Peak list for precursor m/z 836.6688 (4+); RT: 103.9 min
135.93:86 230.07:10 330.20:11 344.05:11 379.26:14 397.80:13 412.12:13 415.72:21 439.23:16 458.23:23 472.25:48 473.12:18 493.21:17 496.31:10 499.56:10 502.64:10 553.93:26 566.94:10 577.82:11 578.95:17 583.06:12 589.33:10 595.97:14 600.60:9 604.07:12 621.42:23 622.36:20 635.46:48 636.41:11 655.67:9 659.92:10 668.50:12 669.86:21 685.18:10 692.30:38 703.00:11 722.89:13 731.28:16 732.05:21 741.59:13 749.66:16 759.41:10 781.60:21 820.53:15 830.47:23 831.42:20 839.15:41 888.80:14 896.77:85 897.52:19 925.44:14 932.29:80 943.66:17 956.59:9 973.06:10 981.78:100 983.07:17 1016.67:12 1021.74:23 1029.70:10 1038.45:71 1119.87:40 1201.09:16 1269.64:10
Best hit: M(+15.99)KPEQEAIYYLVADDVEALKNSAQLEGFR (confidence 99%)
Theoretical neutral mass: 3342.6442 Da | Matched intensity: 64% | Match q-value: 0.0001 | Protein: Chaperone protein HtpG (htpG, A9W1H7) | Measured neutral mass: 3342.646 Da | Residues whose order the peaks leave open: M1-E6, E17-K20, N21-S22, L25-E26, G27-R29
Peaks accounted for: y3 +GFR (379.26), y5 +LE (621.42), y6 +Q (749.66), y7 +A (820.53), y9 +NS (1021.74), y13 2+ (732.05), y14 2+ +V (781.60), y16 2+ +DD (896.77), y17 2+ +A (932.29), y18 2+ +V (981.78), y19 2+ +L (1038.45), y20 2+ +Y (1119.87), y21 2+ +Y (1201.09), b6 (759.41), b7 +A (830.47), b7 2+ (415.72), b8 +I (943.66), b8 2+ (472.25), b10 +YY (1269.64), b10 2+ (635.46), b8-H2O (925.44), b9 2+ or y15-H2O 3+ (553.93), b11 2+ or y19 3+ (692.30), y15 2+ or y22 3+ (839.15), imm(Y) (135.93)

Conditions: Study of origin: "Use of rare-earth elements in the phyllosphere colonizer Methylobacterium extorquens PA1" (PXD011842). Sampled organism(s): Methylorubrum extorquens PA1. The sample: strain: PA1; material: bacterial cells. The peptides result from digestion with trypsin. Precursors were fragmented using HCD; instrument: Orbitrap Fusion. Fragment m/z values are accurate only to about 0.5.